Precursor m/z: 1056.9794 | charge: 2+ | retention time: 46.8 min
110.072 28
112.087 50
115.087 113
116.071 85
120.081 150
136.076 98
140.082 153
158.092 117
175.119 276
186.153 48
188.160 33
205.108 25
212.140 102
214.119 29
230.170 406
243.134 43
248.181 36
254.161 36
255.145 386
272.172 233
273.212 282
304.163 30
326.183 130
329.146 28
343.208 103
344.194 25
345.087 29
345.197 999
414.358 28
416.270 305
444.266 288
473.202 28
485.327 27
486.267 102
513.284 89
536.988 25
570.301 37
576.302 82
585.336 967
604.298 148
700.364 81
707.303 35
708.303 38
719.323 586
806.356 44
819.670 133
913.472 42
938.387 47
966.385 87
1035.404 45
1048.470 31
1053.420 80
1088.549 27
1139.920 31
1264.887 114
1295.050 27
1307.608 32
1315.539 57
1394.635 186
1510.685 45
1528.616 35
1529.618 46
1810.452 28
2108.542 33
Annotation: y1 175.119; y2 272.172; y3 343.208; y4 486.267; y5 585.336; y6 700.364; y8 913.472; y11 1307.608; y12 1394.635; b1 345.197; b2 444.266; b3 604.298; b4 719.323; b5 806.356; b6 966.385; b7 1053.420; b11 1528.616; y1-NH3 158.092; y2-H2O 254.161; y2-NH3 255.145; y3-NH3 326.183; b7-H2O 1035.404; a2 416.270; a3 576.302; a6 938.387; parent-NH3++ 1048.470; NV internal 214.119; VE[+14.0157] internal 243.134; NVD internal 329.146; immonium R-NH3 112.087; immonium F 120.081; tag ion 230.170; b11 iso1 1529.618
Proposed sequence: [+229.1629]-DVC[+57.0215]DSC[+57.0215]SFNVDVE[+14.0157]APR
Chance of being right: 90%
Modifications: a TMT 6/10/11-plex tag on the N-terminus, carbamidomethylation on C3, carbamidomethylation on C6 and methylation on E13
Error: -0.6 ppm
Explained intensity: 77%
Observed mass: 2111.944 Da
Stretches of unproven order: N9-V10

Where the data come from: Material from Mus musculus was analysed. Proteolysis: trypsin. Mass spectrometer: Q Exactive. Fragmentation method: HCD.